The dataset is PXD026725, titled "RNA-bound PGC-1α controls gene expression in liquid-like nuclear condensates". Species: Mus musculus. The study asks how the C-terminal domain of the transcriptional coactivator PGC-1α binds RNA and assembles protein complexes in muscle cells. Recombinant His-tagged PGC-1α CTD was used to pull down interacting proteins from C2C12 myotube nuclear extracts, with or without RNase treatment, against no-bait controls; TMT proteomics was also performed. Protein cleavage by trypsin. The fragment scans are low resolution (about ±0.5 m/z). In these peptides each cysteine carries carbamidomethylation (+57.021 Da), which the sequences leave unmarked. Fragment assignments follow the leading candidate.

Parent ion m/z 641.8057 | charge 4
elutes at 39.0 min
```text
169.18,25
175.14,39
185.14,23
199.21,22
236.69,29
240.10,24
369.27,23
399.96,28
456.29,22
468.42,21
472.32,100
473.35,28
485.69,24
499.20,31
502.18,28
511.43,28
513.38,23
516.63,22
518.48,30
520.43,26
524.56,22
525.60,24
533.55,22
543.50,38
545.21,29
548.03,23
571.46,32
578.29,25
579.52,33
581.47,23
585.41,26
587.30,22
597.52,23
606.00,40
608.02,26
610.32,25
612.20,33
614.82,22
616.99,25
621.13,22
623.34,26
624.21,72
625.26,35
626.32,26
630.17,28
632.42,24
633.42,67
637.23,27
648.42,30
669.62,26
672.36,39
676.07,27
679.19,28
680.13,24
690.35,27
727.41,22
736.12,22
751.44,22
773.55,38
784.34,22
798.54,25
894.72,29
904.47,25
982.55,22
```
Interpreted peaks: 175.14 = y1; 472.32 = y4; 236.69 = y4++; 585.41 = y5; 672.36 = y6; 773.55 = y7; 904.47 = y8; 614.82 = y11++; 679.19 = y12++; 894.72 = y16++; 648.42 = b6; 240.10 = b2-H2O; 499.20 = b5-H2O; 473.35 = y4 isotope
Top candidate: EKGSDMESTQDQPVKMTSLPAER (0.99)
Modifications: none
Chemical formula: C104H174N30O41S2
Calculated mass: 2563.1894 Da
Error: +1.7 ppm
Matched intensity: 26%
Bond coverage: 10 of 22
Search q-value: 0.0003
Order not fixed by the main ion series: E1-M6, S8-D11, P13-K15, P20-E22